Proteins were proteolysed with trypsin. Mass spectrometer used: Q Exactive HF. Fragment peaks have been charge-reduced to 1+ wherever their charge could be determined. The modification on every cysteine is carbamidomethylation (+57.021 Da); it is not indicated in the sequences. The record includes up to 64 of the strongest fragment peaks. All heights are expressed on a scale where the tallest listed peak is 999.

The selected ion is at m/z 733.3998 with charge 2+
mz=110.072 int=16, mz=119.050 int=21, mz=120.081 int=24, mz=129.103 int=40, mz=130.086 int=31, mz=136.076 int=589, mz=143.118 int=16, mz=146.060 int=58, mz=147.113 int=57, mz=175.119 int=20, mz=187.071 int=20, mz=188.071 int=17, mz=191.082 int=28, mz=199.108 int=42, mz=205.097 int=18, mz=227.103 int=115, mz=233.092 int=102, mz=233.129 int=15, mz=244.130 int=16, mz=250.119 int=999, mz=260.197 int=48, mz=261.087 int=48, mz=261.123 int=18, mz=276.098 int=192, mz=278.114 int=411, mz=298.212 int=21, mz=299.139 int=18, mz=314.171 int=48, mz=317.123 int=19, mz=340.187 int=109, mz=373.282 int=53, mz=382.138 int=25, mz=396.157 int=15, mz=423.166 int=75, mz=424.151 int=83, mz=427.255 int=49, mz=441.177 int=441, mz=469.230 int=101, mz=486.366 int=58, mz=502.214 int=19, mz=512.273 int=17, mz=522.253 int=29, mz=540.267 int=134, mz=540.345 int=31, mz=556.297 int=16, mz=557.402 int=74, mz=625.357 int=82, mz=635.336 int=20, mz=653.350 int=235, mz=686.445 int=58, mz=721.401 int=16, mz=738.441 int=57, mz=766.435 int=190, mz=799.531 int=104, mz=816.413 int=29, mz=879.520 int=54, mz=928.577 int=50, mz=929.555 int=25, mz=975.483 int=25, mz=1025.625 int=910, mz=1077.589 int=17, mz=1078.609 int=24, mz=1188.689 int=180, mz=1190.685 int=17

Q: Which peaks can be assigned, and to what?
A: y(1) = 147.113; y(2) = 260.197; y(3) = 373.282; y(4) = 486.366; y(5) = 557.402; y(6) = 686.445; y(7) = 799.531; y(8) = 928.577; y(9) = 1025.625; y(10) = 1188.689; b(2) = 278.114; b(3) = 441.177; y(1)-H2O = 129.103; y(1)-NH3 = 130.086; b(2)-NH3 = 261.087; b(3)-H2O = 423.166; b(3)-NH3 = 424.151; a(2) = 250.119; int(PE-CO) = 199.108; int(PE) = 227.103; int(YP-CO) = 233.129; int(YP) = 261.123; int(ALL) = 298.212; int(LEA) = 314.171; int(PEL) = 340.187; int(LEAL) = 427.255; int(PELE) = 469.230; int(PELEA) = 540.267; int(PELEAL) = 653.350; Imm-Y = 136.076

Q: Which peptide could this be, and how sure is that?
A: NYYPELEALLLK - very strong

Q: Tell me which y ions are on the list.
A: y1, y2, y3, y4, y5, y6, y7, y8, y9 and y10.